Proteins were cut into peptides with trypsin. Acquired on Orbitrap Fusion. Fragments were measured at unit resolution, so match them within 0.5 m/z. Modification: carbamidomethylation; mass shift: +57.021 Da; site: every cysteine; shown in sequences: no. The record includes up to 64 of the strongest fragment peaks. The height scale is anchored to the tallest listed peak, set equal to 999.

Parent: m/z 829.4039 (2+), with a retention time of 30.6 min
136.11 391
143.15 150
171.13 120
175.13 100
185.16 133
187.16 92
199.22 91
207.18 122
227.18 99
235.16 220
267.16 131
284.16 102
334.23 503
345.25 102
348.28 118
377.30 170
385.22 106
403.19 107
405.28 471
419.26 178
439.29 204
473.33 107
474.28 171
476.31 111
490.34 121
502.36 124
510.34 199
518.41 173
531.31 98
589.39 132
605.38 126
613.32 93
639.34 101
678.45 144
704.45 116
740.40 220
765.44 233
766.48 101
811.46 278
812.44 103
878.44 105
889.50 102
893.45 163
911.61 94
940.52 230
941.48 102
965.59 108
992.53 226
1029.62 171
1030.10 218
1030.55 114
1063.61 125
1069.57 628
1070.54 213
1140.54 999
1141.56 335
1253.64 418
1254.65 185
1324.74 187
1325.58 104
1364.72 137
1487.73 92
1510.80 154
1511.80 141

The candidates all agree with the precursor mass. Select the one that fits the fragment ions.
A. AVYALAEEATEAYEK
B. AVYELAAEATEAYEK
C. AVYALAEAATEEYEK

The peptide is AVYALAEEATEAYEK (A). Matched b and y ions per candidate: 17 for A, 11 for B and 13 for C.

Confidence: 99%
Peak assignments:
439.29 → y3
510.34 → y4
639.34 → y5
740.40 → y6
811.46 → y7
940.52 → y8
1069.57 → y9
1140.54 → y10
1253.64 → y11
1324.74 → y12
1487.73 → y13
171.13 → b2
334.23 → b3
405.28 → b4
518.41 → b5
589.39 → b6
1364.72 → b13-H2O
143.15 → a2
377.30 → a4
490.34 → a5
136.11 → imm. Y
812.44 → y7 isotope
941.48 → y8 isotope
1070.54 → y9 isotope
1141.56 → y10 isotope
1254.65 → y11 isotope
1325.58 → y12 isotope